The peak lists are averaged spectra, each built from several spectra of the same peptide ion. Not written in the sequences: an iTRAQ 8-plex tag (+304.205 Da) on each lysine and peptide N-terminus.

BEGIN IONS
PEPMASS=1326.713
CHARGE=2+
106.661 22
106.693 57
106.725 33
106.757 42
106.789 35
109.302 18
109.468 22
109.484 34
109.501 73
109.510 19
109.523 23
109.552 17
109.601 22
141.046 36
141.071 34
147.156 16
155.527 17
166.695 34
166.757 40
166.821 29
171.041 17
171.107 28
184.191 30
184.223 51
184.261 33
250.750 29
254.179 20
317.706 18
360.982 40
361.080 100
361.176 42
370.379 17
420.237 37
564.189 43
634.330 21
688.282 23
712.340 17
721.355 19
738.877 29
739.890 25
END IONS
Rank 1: DVDSVLQTLSSFPPIVFAGEAR
ID confidence: 0.60
Runners-up: -
Fragment matches: b1 420.237, b3 634.330, b4 721.355

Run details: Species of origin: Arabidopsis thaliana. Fragmentation: HCD.